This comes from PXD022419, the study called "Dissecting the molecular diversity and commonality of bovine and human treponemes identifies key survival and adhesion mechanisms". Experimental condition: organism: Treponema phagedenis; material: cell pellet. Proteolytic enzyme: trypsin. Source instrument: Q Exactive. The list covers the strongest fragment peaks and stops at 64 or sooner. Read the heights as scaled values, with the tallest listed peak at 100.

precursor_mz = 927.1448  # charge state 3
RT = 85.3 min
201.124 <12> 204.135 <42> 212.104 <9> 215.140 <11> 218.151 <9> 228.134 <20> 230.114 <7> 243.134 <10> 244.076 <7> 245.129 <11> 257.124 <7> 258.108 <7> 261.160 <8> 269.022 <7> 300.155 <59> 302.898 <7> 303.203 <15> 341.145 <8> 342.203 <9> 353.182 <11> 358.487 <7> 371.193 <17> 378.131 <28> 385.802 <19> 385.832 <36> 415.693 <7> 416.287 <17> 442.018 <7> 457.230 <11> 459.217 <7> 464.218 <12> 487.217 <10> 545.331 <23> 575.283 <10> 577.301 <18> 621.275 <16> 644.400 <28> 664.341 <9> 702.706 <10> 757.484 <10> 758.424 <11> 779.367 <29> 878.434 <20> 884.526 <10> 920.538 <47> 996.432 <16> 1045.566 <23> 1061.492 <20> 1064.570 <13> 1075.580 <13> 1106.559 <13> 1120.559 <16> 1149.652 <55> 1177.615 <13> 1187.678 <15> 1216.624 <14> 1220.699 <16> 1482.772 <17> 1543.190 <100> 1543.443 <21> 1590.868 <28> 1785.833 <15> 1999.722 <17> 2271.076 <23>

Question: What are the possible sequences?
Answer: VTC[Carbamidomethyl]TIASDNVQGAELATQYLVELVGK [99%]

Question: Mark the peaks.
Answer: y2 = 204.135 | y3 = 303.203 | y4 = 416.287 | y5 = 545.331 | y6 = 644.400 | y7 = 757.484 | y8 = 920.538 | y10 = 1149.652 | y11 = 1220.699 | y15 = 1590.868 | b2 = 201.124 | b5 = 575.283 | b10 = 1061.492 | y14-H2O 2+ = 758.424 | QGA internal = 257.124 | GAE internal = 258.108 | LVE internal = 342.203 | GAEL internal = 371.193 | ATQY internal = 464.218